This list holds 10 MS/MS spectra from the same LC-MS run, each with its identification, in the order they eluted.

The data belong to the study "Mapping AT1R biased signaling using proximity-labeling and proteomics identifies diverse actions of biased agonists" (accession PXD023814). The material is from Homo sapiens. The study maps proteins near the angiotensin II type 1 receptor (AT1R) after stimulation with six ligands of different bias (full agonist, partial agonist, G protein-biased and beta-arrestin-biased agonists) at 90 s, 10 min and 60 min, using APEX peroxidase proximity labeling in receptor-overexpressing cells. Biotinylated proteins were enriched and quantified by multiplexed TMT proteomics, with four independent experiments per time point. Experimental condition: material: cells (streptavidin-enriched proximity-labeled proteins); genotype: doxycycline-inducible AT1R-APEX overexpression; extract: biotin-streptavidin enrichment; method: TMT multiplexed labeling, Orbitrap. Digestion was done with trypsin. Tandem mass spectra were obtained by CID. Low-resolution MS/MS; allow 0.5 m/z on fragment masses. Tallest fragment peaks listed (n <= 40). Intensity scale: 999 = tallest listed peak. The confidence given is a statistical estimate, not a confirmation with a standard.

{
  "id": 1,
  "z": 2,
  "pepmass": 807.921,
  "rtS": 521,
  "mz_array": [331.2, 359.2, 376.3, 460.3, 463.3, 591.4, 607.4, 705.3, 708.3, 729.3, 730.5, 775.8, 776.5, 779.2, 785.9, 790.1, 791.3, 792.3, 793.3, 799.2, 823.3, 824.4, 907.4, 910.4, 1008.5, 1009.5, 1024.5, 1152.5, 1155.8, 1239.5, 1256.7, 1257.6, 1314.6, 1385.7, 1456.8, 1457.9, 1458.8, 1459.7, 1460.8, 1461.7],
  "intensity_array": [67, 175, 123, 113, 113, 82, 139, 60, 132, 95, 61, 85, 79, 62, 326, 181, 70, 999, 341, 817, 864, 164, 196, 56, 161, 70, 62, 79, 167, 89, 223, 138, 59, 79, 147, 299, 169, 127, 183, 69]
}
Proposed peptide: (+229.16)-ETFTDSNQSK(+229.16) - 99%
Ion assignments: 331.2 (a1) | 359.2 (b1) | 376.3 (y1) | 460.3 (b2) | 463.3 (y2) | 591.4 (y3) | 607.4 (b3) | 705.3 (y4) | 708.3 (b4) | 792.3 (y5) | 793.3 (y5 iso1) | 799.2 (precursor-H2O 2+) | 823.3 (b5) | 824.4 (b5 iso1) | 907.4 (y6) | 910.4 (b6) | 1008.5 (y7) | 1009.5 (y7 iso1) | 1024.5 (b7) | 1152.5 (b8) | 1155.8 (y8) | 1239.5 (b9) | 1256.7 (y9) | 1257.6 (y9 iso1)

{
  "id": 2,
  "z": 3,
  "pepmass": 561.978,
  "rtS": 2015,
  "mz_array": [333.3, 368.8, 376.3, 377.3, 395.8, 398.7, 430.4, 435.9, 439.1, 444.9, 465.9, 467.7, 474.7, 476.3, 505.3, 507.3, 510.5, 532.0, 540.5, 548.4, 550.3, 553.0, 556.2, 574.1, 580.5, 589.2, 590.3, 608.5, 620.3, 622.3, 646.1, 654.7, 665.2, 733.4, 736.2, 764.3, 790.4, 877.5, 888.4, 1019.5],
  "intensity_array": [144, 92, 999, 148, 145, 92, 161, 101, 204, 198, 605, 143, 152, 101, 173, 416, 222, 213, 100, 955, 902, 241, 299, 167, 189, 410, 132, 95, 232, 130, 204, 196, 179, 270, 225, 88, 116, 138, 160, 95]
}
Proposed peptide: (+229.16)-NLYIGSANDMK(+229.16) - 99%
Ion assignments: 368.8 (y4 2+) | 376.3 (y1) | 377.3 (y1 iso1) | 430.4 (b6-H2O 2+) | 465.9 (b7-H2O 2+) | 474.7 (b7 2+) | 476.3 (y7 2+) | 507.3 (y2) | 532.0 (b8 2+) | 556.2 (precursor-H2O 3+) | 580.5 (b9-H2O 2+) | 589.2 (b9 2+) | 620.3 (b3) | 622.3 (y3) | 654.7 (b10 2+) | 733.4 (b4) | 736.2 (y4) | 790.4 (b5 or y5-NH3) | 877.5 (b6)

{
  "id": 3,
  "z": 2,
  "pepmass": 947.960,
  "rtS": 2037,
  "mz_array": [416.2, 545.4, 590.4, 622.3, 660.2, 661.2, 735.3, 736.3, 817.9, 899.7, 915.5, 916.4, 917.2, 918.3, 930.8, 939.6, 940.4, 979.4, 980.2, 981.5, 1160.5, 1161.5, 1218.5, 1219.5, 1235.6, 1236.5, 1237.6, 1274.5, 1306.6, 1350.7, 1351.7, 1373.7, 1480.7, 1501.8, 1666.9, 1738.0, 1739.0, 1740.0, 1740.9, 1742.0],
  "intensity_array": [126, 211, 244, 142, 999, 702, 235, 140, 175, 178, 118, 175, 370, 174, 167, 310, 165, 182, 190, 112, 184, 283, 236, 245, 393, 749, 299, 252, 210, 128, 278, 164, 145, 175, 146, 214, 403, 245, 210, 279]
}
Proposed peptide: (+229.16)-WEDQENEIVQYGR - 99%
Ion assignments: 416.2 (b1) | 545.4 (b2) | 622.3 (y5) | 660.2 (b3) | 735.3 (y6) | 736.3 (y6 iso1) | 917.2 (b5) | 918.3 (b5 iso1) | 1160.5 (b7) | 1218.5 (y10-NH3) | 1235.6 (y10) | 1350.7 (y11)

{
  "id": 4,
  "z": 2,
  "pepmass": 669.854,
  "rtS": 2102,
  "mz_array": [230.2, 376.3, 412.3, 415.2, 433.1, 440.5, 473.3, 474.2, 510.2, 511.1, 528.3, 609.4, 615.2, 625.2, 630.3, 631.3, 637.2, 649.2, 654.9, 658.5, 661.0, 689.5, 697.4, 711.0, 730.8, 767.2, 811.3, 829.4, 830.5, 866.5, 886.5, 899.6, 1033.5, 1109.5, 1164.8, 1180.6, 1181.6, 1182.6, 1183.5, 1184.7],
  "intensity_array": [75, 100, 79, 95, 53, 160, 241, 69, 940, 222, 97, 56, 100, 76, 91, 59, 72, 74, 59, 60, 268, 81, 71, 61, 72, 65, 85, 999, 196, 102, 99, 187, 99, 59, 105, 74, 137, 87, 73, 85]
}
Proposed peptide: (+229.16)-GQISVDGFMR - 99%
Ion assignments: 415.2 (b2) | 510.2 (y4) | 511.1 (y4 iso1) | 528.3 (b3) | 615.2 (b4) | 625.2 (y5) | 661.0 (precursor-H2O 2+) | 697.4 (b5-NH3) | 811.3 (y7) | 829.4 (b6) | 830.5 (b6 iso1) | 886.5 (b7) | 1033.5 (b8)

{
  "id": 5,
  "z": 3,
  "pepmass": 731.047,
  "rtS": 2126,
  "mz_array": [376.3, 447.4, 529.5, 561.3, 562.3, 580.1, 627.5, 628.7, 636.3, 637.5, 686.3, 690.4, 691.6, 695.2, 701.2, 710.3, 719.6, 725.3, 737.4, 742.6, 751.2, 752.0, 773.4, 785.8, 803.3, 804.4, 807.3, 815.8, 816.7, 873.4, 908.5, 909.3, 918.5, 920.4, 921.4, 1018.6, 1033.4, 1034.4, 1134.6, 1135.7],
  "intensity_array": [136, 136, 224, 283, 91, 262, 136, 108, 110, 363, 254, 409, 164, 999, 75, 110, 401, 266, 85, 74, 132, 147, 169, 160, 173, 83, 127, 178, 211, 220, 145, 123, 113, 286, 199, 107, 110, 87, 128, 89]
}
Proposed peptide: (+229.16)-EETALFHTDDIENAK(+229.16) - 99%
Ion assignments: 376.3 (y1) | 447.4 (y2) | 529.5 (b7 2+) | 561.3 (y3) | 562.3 (y3 iso1) | 580.1 (b8 2+) | 636.3 (y9 2+) | 637.5 (b9 2+) | 690.4 (y4) | 695.2 (b10 2+) | 710.3 (y10 2+) | 725.3 (precursor-H2O 3+) | 742.6 (b11-H2O 2+) | 751.2 (b11 2+) | 773.4 (b5) | 803.3 (y5) | 804.4 (y5 iso1) | 815.8 (b12 2+) | 918.5 (y6) | 920.4 (b6) | 921.4 (b6 iso1) | 1033.4 (y7) | 1034.4 (y7 iso1) | 1134.6 (y8) | 1135.7 (y8 iso1)

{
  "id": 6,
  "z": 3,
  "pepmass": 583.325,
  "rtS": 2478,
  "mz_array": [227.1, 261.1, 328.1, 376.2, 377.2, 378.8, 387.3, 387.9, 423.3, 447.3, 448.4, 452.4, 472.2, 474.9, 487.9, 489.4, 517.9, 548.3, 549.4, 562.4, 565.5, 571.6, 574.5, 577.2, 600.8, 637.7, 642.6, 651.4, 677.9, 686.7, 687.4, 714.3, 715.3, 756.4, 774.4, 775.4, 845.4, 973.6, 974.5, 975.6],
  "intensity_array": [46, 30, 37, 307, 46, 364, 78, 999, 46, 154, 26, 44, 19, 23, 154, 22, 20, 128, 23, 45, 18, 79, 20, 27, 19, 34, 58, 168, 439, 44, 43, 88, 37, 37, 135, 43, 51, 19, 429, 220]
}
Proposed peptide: (+229.16)-ELLEMEPETAK(+229.16) - 99%
Ion assignments: 376.2 (y1) | 377.2 (y1 iso1) | 378.8 (y5-H2O 2+) | 387.9 (y5 2+) | 423.3 (b5 2+) | 447.3 (y2) | 448.4 (y2 iso1) | 452.4 (y6 2+) | 487.9 (b6 2+) | 548.3 (y3) | 549.4 (y3 iso1) | 651.4 (b9 2+) | 677.9 (b10-H2O 2+) | 714.3 (b4) | 715.3 (b4 iso1) | 774.4 (y5) | 775.4 (y5 iso1) | 845.4 (b5) | 974.5 (b6) | 975.6 (b6 iso1)

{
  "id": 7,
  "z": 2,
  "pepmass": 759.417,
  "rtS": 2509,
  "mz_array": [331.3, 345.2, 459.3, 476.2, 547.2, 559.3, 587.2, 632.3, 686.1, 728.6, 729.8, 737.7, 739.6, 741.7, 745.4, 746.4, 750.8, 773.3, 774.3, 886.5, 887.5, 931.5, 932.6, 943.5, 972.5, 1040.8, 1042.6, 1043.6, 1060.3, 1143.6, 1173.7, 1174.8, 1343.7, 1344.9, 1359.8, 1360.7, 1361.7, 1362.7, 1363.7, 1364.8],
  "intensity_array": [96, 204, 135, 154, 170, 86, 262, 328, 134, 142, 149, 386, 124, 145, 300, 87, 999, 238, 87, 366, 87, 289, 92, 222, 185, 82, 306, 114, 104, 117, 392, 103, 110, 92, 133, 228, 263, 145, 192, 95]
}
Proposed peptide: (+229.16)-DNQWLGVTLSR - 99%
Ion assignments: 345.2 (b1) | 459.3 (b2) | 476.2 (y4) | 559.3 (a3) | 587.2 (b3) | 632.3 (y6) | 745.4 (y7) | 746.4 (y7 iso1) | 750.8 (precursor-H2O 2+) | 773.3 (b4) | 774.3 (b4 iso1) | 886.5 (b5) | 887.5 (b5 iso1) | 931.5 (y8) | 932.6 (y8 iso1) | 943.5 (b6) | 1042.6 (b7) | 1043.6 (b7 iso1) | 1143.6 (b8) | 1173.7 (y10) | 1174.8 (y10 iso1) | 1343.7 (b10)

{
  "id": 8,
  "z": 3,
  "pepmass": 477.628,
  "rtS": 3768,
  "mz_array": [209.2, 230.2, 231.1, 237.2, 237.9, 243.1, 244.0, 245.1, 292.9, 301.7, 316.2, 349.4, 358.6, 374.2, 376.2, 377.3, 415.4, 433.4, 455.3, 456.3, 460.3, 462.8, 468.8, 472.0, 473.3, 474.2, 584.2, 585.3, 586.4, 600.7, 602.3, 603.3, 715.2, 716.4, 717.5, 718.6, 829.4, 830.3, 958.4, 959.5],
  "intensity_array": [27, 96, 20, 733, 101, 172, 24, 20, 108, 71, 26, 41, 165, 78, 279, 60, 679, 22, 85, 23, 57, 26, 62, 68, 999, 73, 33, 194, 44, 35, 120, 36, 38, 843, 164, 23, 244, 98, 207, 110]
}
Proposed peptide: (+229.16)-LEIMLEPK(+229.16) - 90%; (+229.16)-DEQINLLK(+229.16) - 5%
Another sequence also explains some of the peaks.
Ion assignments, taking the likeliest candidate: 237.2 (y2 2+) | 301.7 (y3 2+) | 358.6 (b4 2+ or y4 2+) | 376.2 (y1) | 377.3 (y1 iso1) | 415.4 (b5 2+) | 455.3 (y2-H2O) | 456.3 (y2-H2O iso1) | 473.3 (y2) | 474.2 (y2 iso1) | 584.2 (y3-H2O) | 585.3 (b3) | 586.4 (b3 iso1) | 602.3 (y3) | 603.3 (y3 iso1) | 716.4 (b4) | 717.5 (b4 iso1) | 829.4 (b5 or y5-NH3) | 958.4 (b6)

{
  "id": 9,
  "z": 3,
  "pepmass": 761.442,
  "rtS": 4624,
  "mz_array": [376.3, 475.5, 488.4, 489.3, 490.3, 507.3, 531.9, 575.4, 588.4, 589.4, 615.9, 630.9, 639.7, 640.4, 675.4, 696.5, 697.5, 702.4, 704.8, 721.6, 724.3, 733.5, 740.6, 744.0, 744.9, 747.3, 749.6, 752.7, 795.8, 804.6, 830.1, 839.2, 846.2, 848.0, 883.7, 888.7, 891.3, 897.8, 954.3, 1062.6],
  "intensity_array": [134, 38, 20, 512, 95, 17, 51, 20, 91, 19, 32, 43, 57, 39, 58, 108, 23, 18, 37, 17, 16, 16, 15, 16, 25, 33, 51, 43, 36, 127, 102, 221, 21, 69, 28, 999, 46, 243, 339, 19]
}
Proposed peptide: (+229.16)-LHNNQLISELESSVIK(+229.16) - 99%
Ion assignments: 376.3 (y1) | 475.5 (b6 2+) | 489.3 (y2) | 490.3 (y2 iso1) | 531.9 (b7 2+) | 588.4 (y3) | 589.4 (y3 iso1) | 630.9 (b9-H2O 2+) | 639.7 (b9 2+) | 675.4 (y4) | 696.5 (b10 2+) | 804.6 (b12 2+) | 839.2 (b13-H2O 2+) | 848.0 (b13 2+) | 891.3 (y6) | 897.8 (b14 2+) | 954.3 (b15 2+) | 1062.6 (b7)

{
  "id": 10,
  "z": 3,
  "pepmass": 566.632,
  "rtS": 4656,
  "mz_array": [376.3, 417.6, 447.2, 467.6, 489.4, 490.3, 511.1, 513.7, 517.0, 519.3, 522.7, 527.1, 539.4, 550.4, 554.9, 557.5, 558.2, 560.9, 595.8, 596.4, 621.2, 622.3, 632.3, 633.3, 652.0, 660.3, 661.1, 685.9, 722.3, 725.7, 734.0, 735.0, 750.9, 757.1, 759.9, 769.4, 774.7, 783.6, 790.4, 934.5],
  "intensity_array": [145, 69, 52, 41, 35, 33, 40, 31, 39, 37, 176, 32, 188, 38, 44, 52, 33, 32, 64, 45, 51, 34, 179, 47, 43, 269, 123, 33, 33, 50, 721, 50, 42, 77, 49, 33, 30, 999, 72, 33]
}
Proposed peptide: (+229.16)-TGMLPANYIEFVN - 90%
Ion assignments: 519.3 (b3) | 539.4 (b8 2+) | 621.2 (y5) | 632.3 (b4) | 633.3 (b4 iso1) | 660.3 (b10 2+) | 734.0 (b11 2+) | 783.6 (b12 2+)